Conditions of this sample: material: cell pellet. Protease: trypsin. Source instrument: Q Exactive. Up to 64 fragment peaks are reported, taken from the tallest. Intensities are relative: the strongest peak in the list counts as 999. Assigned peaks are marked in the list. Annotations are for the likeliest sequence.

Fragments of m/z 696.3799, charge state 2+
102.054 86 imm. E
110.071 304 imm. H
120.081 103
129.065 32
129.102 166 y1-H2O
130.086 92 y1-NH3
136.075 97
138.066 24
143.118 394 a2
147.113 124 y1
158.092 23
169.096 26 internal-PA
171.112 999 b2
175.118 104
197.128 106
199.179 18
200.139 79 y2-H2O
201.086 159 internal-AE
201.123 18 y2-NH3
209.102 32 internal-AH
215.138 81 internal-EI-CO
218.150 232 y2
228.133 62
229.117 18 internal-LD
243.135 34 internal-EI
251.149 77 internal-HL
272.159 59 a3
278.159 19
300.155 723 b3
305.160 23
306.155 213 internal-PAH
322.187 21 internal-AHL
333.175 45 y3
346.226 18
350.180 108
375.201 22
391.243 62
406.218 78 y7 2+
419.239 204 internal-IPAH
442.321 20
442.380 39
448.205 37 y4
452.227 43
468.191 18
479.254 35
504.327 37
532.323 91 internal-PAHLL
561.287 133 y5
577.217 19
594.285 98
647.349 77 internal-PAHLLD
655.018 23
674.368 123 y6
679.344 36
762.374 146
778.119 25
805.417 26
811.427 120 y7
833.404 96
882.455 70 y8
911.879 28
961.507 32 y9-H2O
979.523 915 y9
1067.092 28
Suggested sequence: VAEIPAHLLDDAK
Chance of being right: 99%
PTMs: none
Elemental formula: C62H102N16O20
Error: -0.3 ppm
From protein: Elongation factor G (fusA, A0AA87NRK8)
Position in protein: 197-209
Precursor neutral mass: 1390.745 Da
Residues the ladder does not order: V1-A2